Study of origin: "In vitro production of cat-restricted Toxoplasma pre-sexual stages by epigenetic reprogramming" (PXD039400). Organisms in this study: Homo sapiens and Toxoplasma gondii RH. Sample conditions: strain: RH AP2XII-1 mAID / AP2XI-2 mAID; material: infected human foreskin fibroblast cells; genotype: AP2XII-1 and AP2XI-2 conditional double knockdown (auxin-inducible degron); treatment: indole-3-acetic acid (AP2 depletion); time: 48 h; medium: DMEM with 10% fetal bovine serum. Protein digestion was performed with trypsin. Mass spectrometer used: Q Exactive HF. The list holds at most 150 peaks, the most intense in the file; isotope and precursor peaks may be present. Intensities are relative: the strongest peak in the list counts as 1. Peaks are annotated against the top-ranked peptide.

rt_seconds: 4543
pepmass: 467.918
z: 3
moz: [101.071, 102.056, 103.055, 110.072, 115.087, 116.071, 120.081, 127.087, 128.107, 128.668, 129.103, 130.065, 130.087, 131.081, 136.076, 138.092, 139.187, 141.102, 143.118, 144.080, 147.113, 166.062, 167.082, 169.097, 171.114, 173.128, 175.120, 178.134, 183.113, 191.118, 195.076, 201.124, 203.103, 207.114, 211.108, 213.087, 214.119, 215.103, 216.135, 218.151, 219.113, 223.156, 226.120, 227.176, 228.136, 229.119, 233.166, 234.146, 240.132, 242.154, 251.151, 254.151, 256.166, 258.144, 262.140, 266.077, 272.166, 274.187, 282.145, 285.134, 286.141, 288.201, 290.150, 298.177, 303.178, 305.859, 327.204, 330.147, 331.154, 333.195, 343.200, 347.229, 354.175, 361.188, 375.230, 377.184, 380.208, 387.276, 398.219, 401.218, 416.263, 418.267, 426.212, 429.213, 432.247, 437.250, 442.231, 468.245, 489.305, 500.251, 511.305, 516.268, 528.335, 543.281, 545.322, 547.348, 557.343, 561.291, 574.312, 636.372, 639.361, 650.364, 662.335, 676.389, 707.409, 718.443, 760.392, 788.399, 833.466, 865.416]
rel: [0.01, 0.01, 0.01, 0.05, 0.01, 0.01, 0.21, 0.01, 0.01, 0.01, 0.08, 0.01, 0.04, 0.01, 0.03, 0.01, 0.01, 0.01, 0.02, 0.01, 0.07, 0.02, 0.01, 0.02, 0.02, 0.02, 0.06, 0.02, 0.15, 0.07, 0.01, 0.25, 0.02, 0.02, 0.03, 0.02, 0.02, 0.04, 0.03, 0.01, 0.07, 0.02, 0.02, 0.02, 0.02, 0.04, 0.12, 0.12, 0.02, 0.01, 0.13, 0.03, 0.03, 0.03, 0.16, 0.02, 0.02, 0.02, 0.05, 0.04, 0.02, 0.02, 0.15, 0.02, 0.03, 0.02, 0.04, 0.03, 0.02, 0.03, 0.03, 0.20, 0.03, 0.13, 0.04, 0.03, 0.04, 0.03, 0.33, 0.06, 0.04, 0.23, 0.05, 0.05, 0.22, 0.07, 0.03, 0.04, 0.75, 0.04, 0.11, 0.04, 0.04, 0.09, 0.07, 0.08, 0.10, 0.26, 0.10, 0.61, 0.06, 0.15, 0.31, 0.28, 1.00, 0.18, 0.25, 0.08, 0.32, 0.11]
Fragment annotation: y_1+ +K = 147.113, y_2+ +D = 262.140, y_4+ +GI = 432.247, y_5+ +E = 561.291, y_6+ +T = 662.335, b_2+ +LH = 251.151, b_3+ +F = 398.219, b_4+ +L = 511.305, b_5+ +Q = 639.361, y_1-H2O+ = 129.103, y_1-NH3+ = 130.087, y_5-H2O+ = 543.281, b_3-H2O+ = 380.208, a_2+ = 223.156, int GID = 286.141, int LQT = 343.200, imm(Q) = 101.071, imm(E) = 102.056, imm(H) = 110.072, imm(F) = 120.081
Candidates, best first:
1. LHFLQTTEGIDK (confident)
Theoretical neutral mass: 1400.7300 Da
Cleavages seen: 9 of 11
Source protein: Endoplasmic reticulum oxidoreductin, putative (BN1205_007390, V4YJ36)
Taxon: Toxoplasma gondii
Observed mass: 1400.732 Da
Likely interfering peptide: EVAFAALSK (2+), giving b_2+ = 229.119, y_2+ = 234.146, y_3+ = 347.229, y_4+ = 418.267, y_5+ = 489.305, y_6+ = 636.372, y_7+ = 707.409